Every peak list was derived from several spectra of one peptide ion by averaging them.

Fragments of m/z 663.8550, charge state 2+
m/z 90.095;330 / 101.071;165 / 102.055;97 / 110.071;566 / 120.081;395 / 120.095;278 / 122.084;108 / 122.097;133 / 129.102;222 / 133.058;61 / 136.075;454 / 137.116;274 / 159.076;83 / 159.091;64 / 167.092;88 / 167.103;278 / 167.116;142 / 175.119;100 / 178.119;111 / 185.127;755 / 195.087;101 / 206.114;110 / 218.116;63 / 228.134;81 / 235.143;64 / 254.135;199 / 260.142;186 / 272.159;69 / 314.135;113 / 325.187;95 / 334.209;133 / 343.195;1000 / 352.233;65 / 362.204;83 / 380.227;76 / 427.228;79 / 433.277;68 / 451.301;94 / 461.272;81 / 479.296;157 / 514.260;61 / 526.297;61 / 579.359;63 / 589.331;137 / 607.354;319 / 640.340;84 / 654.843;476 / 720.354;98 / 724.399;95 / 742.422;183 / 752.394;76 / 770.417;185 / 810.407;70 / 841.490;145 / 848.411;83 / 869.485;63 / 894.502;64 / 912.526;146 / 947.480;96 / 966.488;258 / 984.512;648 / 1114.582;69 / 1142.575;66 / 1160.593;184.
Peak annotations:
mz,ion
101.071,Imm-Q
136.075,Imm-Y
159.076,int(AS)
167.116,y1-H2O
185.127,y1
228.134,int(VQ)
272.159,y2
325.187,y3-H2O
343.195,y3
352.233,a4
380.227,b4
451.301,a5
479.296,b5
579.359,a6
607.354,b6
654.843,precursor-H2O^2
720.354,y6
742.422,a7
770.417,b7
841.490,a8
848.411,y7
869.485,b8
947.480,y8
984.512,b9
1114.582,a11
1142.575,b11
1160.593,y11
Likeliest peptide: R[+10.0083]GGVVQYVDASR[+10.0083]
Confidence in the match: 0.99
Backbone bonds with an ion: 9 of 11
Residues whose order the peaks leave open: G2-V4

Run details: The sample material stems from Escherichia coli. Peptide fragmentation: HCD.